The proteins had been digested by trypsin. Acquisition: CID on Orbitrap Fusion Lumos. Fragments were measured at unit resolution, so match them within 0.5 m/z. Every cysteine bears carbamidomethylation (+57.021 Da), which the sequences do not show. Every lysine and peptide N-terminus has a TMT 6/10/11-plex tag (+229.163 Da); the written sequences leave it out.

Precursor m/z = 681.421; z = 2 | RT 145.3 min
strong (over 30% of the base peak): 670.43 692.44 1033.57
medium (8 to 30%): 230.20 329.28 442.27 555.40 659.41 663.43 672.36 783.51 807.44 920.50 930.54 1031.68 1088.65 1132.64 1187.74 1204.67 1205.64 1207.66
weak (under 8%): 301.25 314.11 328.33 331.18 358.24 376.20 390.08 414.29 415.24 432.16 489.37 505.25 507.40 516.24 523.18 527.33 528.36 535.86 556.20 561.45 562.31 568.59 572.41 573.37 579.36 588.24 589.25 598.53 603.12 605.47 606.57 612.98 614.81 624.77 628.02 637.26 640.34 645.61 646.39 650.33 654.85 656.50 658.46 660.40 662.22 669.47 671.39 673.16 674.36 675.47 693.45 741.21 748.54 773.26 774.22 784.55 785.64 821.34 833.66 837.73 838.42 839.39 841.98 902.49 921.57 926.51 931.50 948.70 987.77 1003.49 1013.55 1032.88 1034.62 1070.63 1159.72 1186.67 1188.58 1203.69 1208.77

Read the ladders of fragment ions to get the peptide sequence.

The precursor, m/z 681.421 with charge state 2+, has neutral mass 1360.827 Da.

y-ion ladder, read starting at the C-terminus, from H2O plus a proton (19.018):
y? 432.16: +413.14 = a stretch of undetermined residues
y? 579.36: +147.20 = F
y? 692.44: +113.08 = L/I
y? 807.44: +115.00 = D
y? 920.50: +113.06 = L/I
y? 1033.57: +113.07 = L/I
Remaining mass between the last y ion and MH+: 328.26 = V with the terminal +229.16

b series, reading in from the N-terminus, initial value a proton (1.007):
b1 329.28: +328.27 = V with the terminal +229.16
b2 442.27: +112.99 = L/I
b3 555.40: +113.13 = L/I
b4 670.43: +115.03 = D
b5 783.51: +113.08 = L/I
b6 930.54: +147.03 = F
b7 1031.68: +101.14 = T
b8 1088.65: +56.97 = G
b9 1187.74: +99.09 = V
Gap from the last b ion to MH+ - H2O: 156.08 = R

Match: VLLDIFTGVR, calculated mass 1360.828 Da. These steps cannot tell L from I.

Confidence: 99%
Marked peaks: a1 = 301.25, y3-17 = 314.11, b1 = 329.28, y4-17 = 415.24, y4 = 432.16, b2 = 442.27, b3 = 555.40, y5-17 = 562.31, y5 = 579.36, b4 = 670.43, b4 13C = 671.39, p-18^2 = 672.36, y6 = 692.44, y6 13C = 693.45, b5 = 783.51, b5 13C = 784.55, y7 = 807.44, y8 = 920.50, y8 13C = 921.57, b6 = 930.54, b6 13C = 931.50, b7-18 = 1013.55, b7 = 1031.68, b7 13C = 1032.88, y9 = 1033.57, y9 13C = 1034.62, b8-18 = 1070.63, b8 = 1088.65, a9 = 1159.72, b9 = 1187.74, b9 13C = 1188.58